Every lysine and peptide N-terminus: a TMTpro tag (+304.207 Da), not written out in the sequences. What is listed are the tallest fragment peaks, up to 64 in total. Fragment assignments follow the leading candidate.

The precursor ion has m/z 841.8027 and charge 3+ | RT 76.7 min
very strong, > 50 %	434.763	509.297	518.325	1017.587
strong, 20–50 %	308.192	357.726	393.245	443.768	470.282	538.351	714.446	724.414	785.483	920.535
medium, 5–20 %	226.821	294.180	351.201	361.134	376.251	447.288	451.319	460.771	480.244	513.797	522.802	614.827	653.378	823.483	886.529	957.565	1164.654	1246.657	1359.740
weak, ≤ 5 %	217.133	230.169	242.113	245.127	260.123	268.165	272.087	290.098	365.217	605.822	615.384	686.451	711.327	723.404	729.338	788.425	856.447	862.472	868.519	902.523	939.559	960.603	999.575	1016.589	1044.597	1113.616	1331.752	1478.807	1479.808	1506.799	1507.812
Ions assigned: 451.319: y1, 538.351: y2, 653.378: y3, 724.414: y4, 823.483: y5, 920.535: y6, 460.771: y6^2+, 1017.587: y7, 509.297: y7^2+, 1164.654: y8, 1479.808: y11, 376.251: b1, 447.288: b2, 518.325: b3, 714.446: b5, 785.483: b6, 886.529: b7, 957.565: b8, 1044.597: b9, 1246.657: b11, 1359.740: b12, 1506.799: b13, 902.523: y6-H2O, 999.575: y7-H2O, 868.519: b7-H2O, 939.559: b8-H2O, 1113.616: b10-H2O, 686.451: a5, 1331.752: a12, 1478.807: a13, 217.133: int. FP-CO, 242.113: int. TAS-H2O, 245.127: int. FP, 260.123: int. TAS, 268.165: int. APV, 272.087: int. SSD-H2O, 290.098: int. SSD, 294.180: int. PPV, 361.134: int. ASSD, 365.217: int. PPVA, 480.244: int. PPVAD, 1507.812: b13 isotope
Peptide matches: {"AAAPVATASSDIFPPVADSK": 0.99}
Theoretical neutral mass: 2522.3877 Da
Precursor mass error: -0.6 ppm
Bond coverage: 17 of 19
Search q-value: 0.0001
Source protein: Dihydrolipoamide acetyltransferase component of pyruvate dehydrogenase complex (pdhC, Q6MPR6)
Species: Bdellovibrio bacteriovorus
Measured neutral mass: 2522.386 Da
Residues the ladder does not order: P4-V5, S10-D11

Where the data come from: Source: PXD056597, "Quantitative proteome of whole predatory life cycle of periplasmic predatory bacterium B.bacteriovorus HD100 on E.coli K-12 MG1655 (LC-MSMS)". The sample originates from Bdellovibrio bacteriovorus HD100. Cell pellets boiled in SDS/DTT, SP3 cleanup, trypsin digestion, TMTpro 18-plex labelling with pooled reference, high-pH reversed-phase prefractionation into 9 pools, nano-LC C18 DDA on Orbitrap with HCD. The sample: strain: HD100 and K-12 MG1655; material: cell pellet; genotype: wild type; medium: Ca/HEPES buffer. Enzyme used for proteolysis: trypsin. The instrument was Orbitrap Fusion Lumos.